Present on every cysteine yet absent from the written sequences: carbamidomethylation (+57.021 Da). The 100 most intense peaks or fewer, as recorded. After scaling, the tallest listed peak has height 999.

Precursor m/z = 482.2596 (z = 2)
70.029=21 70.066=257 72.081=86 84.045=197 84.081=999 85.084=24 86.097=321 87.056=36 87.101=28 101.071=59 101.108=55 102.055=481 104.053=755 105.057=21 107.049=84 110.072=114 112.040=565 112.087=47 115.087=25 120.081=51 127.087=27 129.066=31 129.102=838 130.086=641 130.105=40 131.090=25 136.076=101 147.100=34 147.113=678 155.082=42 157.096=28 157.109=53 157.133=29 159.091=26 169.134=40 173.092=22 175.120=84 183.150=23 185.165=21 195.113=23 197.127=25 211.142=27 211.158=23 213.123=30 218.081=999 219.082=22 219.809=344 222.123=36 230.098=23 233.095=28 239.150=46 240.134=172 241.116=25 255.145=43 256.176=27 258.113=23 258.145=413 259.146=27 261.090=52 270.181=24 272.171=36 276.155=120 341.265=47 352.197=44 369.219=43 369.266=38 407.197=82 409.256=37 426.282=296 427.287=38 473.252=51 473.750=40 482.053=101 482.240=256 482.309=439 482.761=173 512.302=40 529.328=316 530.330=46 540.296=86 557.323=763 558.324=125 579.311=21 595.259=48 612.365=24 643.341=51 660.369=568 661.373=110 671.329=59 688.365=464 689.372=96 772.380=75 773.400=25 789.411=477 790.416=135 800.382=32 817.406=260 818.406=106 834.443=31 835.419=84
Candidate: RVIGMMEK (prob. 0.99)
Matched intensity: 67%
Cleavages seen: 6 of 7
Source protein: Heat shock protein 90, putative (PF3D7_1443900, Q8IL32)
Neutral mass: 962.505 Da
Ions assigned: immonium K-NH3 (84.081) | y1-H2O (129.102) | b5 (557.323) | immonium M (104.053) | y1 (147.113) | y1-NH3 (130.086) | a6 (660.369) | immonium E (102.055) | a7 (789.411) | b6 (688.365) | y2-H2O (258.145) | immonium L/I (86.097) | a5 (529.328) | b4 (426.282) | b7 (817.406) | immonium E-H2O (84.045) | a7 13C (790.416) | b5 13C (558.324) | y2 (276.155) | a6 13C (661.373) | b7 13C (818.406) | b6 13C (689.372) | immonium V (72.081) | b5-NH3 (540.296) | y3 (407.197) | immonium K (101.108) | internal-ME (261.090) | parent-H2O++ (473.252) | y5 (595.259) | a3 (341.265) | immonium R-NH3 (112.087) | a5 13C (530.330) | b2-NH3 (239.150) | parent-H2O++ 13C (473.750) | y1-H2O 13C (130.105) | b4 13C (427.287) | b4-NH3 (409.256) | b7-NH3 (800.382) | immonium L/I 13C (87.101) | internal-ME-CO (233.095) | b2 (256.176) | y2-H2O 13C (259.146) | y1-NH3 13C (131.090) | immonium K-NH3 13C (85.084) | internal-VIG (270.181) | immonium M 13C (105.057)

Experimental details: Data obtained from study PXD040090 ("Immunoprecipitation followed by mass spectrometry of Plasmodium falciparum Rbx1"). The sample material stems from Plasmodium falciparum 3D7. Enzyme used for proteolysis: trypsin. Note that the data were acquired on Q Exactive HF with HCD fragmentation.